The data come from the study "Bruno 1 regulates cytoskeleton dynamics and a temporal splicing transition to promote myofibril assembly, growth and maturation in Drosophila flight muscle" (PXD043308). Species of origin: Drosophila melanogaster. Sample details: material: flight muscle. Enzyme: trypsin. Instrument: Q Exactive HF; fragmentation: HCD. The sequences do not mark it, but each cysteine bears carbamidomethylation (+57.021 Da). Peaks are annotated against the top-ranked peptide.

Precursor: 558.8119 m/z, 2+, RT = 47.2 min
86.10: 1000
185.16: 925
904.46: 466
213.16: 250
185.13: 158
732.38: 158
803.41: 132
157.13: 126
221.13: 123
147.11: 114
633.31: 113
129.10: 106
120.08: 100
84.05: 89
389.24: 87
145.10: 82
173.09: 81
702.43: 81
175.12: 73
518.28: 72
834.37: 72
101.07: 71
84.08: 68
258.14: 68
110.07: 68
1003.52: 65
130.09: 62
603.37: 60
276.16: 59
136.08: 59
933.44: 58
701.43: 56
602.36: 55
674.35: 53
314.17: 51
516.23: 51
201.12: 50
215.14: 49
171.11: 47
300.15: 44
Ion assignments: 147.11 (y1+), 276.16 (y2+), 389.24 (y3+), 518.28 (y4+), 633.31 (y5+), 732.38 (y6+), 803.41 (y7+), 904.46 (y8+), 1003.52 (y9+), 213.16 (b2+), 129.10 (y1-H2O+), 130.09 (y1-NH3+), 258.14 (y2-H2O+), 185.16 (a2+), 145.10 (internal-TA-CO), 171.11 (internal-AV), 173.09 (internal-TA), 201.12 (internal-VT), 84.05 (E-H2O immonium), 84.08 (K-NH3 immonium), 86.10 (L/I immonium)
Leading candidate: LVTAVN[Deamidated]EIEK (confidence 0.99)
PTMs: deamidation on N6; Error: +1.6 ppm; Intensity explained: 74%; Cleavages seen: 9 of 9; Taxon: Drosophila melanogaster; Measured neutral mass: 1115.609 Da